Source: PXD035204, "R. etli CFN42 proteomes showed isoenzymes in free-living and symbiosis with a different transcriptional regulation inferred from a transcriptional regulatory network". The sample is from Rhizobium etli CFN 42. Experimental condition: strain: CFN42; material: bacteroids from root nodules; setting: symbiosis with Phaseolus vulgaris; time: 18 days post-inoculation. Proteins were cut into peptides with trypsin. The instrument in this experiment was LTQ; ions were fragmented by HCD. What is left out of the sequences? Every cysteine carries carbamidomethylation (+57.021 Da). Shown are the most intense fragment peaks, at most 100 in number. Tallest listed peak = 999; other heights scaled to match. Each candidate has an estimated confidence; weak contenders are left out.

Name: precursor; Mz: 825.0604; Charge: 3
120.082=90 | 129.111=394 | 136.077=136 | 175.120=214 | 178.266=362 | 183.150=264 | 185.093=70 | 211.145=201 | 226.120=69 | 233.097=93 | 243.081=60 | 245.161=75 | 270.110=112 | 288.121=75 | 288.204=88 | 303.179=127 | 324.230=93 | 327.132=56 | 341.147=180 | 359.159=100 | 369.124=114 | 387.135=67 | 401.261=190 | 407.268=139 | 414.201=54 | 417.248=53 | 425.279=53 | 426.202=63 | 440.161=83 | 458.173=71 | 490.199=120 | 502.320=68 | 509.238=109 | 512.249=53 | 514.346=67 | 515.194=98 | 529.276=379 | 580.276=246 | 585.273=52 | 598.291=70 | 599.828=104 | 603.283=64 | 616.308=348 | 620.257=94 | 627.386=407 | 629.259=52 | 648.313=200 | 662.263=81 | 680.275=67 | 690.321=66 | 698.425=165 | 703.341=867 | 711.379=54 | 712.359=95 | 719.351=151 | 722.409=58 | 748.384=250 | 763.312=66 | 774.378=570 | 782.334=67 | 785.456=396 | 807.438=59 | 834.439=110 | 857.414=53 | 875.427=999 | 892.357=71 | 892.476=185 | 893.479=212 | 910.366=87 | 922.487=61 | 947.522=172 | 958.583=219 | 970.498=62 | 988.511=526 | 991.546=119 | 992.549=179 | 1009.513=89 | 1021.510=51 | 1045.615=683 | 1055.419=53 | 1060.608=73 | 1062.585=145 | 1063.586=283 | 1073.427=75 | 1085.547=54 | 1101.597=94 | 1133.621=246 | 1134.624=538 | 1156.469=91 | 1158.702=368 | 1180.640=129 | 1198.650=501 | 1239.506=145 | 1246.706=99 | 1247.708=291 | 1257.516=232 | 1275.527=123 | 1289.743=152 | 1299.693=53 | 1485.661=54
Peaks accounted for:
- 175.120: y1 +R
- 303.179: y3 +GA
- 529.276: y5 +PE
- 616.308: y6 +S
- 703.341: y7 +S
- 774.378: y8 +A
- 875.427: y9 +T
- 988.511: y10 +L
- 1101.597: y11 +I
- 1198.650: y12 +P
- 599.828: y12^2
- 1299.693: y13 +T
- 680.275: b7
- 910.366: b9 +TE
- 1073.427: b10 +Y
- 1275.527: b12 +TT
- 1485.661: b14 +PI
- 512.249: y5-NH3
- 857.414: y9-H2O
- 970.498: y10-H2O
- 1180.640: y12-H2O
- 243.081: b2-H2O
- 387.135: b4-H2O
- 458.173: b5-H2O
- 515.194: b6-H2O
- 662.263: b7-H2O
- 763.312: b8-H2O
- 892.357: b9-H2O
- 1055.419: b10-H2O
- 1156.469: b11-H2O
- 1257.516: b12-H2O
- 233.097: a2
- 324.230: internal PIL
- 425.279: internal TPIL
- 120.082: F immonium
- 136.077: Y immonium
Sequence: EMGSAGFTEYTTPILTASSPEGAR - 99%
Chemical formula: C106H165N27O39S | Error: +4.6 ppm | Explained intensity: 40% | Bond coverage: 14 of 23 | Source protein: Aspartate--tRNA(Asp/Asn) ligase (aspS, Q2KA36) | Protein positions: 161-184 | Taxon: Rhizobium etli | Order taken from the database: E1-F7, T8-E9, P20-E21, G22-A23